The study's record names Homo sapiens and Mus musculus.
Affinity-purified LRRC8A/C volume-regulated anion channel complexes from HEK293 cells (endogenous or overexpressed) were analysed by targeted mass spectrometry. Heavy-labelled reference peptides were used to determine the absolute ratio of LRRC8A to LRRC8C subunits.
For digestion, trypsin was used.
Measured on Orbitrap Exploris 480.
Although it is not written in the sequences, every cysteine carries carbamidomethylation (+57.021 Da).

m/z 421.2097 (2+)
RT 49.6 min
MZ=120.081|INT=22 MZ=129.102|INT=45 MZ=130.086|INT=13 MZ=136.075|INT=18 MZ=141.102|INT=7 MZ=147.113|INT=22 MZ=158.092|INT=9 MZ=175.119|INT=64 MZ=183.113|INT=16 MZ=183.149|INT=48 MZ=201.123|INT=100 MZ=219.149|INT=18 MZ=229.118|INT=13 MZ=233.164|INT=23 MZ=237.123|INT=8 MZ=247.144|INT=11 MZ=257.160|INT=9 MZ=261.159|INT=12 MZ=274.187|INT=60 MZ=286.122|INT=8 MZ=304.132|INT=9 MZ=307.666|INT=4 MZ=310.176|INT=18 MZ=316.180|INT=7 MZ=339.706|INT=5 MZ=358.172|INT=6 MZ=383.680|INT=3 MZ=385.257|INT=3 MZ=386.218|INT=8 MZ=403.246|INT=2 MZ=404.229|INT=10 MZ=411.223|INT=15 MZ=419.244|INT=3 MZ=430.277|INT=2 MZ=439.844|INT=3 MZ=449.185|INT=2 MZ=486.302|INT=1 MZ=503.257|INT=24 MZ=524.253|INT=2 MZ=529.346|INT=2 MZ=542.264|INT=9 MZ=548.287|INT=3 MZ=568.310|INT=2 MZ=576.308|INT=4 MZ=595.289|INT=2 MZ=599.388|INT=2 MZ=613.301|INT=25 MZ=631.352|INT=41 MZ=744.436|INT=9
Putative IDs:
1. DLAMTYK (99%)
Modifications: none; Chemical formula: C37H60N8O12S; Mass error: -0.3 ppm; Matched intensity: 40%; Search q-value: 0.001; Observed mass: 840.405 Da; Stretches of unproven order: D1-L2
Interpreted peaks:
MZ=120.081|INT=22(unknown) MZ=129.102|INT=45(y1-H2O) MZ=130.086|INT=13(y1-NH3) MZ=136.075|INT=18(Y immonium) MZ=141.102|INT=7(unknown) MZ=147.113|INT=22(y1) MZ=158.092|INT=9(unknown) MZ=175.119|INT=64(unknown) MZ=183.113|INT=16(unknown) MZ=183.149|INT=48(unknown) MZ=201.123|INT=100(a2) MZ=219.149|INT=18(unknown) MZ=229.118|INT=13(b2) MZ=233.164|INT=23(unknown) MZ=237.123|INT=8(unknown) MZ=247.144|INT=11(unknown) MZ=257.160|INT=9(unknown) MZ=261.159|INT=12(unknown) MZ=274.187|INT=60(unknown) MZ=286.122|INT=8(AMT-H2O internal) MZ=304.132|INT=9(AMT internal) MZ=307.666|INT=4(unknown) MZ=310.176|INT=18(y2) MZ=316.180|INT=7(unknown) MZ=339.706|INT=5(unknown) MZ=358.172|INT=6(unknown) MZ=383.680|INT=3(unknown) MZ=385.257|INT=3(unknown) MZ=386.218|INT=8(unknown) MZ=403.246|INT=2(unknown) MZ=404.229|INT=10(unknown) MZ=411.223|INT=15(y3) MZ=419.244|INT=3(unknown) MZ=430.277|INT=2(unknown) MZ=439.844|INT=3(unknown) MZ=449.185|INT=2(unknown) MZ=486.302|INT=1(unknown) MZ=503.257|INT=24(unknown) MZ=524.253|INT=2(y4-H2O) MZ=529.346|INT=2(unknown) MZ=542.264|INT=9(y4) MZ=548.287|INT=3(unknown) MZ=568.310|INT=2(unknown) MZ=576.308|INT=4(unknown) MZ=595.289|INT=2(y5-H2O) MZ=599.388|INT=2(unknown) MZ=613.301|INT=25(y5) MZ=631.352|INT=41(unknown) MZ=744.436|INT=9(unknown)